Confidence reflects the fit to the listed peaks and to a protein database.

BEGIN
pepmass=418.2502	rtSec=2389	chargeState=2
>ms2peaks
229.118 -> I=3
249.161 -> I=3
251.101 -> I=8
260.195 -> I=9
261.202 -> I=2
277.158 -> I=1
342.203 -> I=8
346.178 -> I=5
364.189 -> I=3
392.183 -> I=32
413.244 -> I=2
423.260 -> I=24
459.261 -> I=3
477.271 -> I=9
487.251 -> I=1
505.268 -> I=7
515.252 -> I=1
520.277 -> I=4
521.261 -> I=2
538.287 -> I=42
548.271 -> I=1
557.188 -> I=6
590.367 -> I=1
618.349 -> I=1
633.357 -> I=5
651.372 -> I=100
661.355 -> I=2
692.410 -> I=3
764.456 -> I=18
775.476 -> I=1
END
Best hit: ALLDYLK
Confidence: likely, 80%
Also possible: AIIDYLK, unlikely, 15%
Leucine and isoleucine cannot be told apart here.
Identified fragments (first sequence): 260.195 (y2), 423.260 (y3), 538.287 (y4), 651.372 (y5), 764.456 (y6), 413.244 (b4), 520.277 (y4-H2O), 521.261 (y4-NH3), 633.357 (y5-H2O), 229.118 (LD internal), 342.203 (LLD internal), 392.183 (LDY internal), 505.268 (LLDY internal)

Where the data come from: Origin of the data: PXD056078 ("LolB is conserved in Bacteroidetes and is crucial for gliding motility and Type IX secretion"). The sample was sourced from Flavobacterium johnsoniae. Enzymatic digestion was performed using trypsin. Data were collected on timsTOF Pro.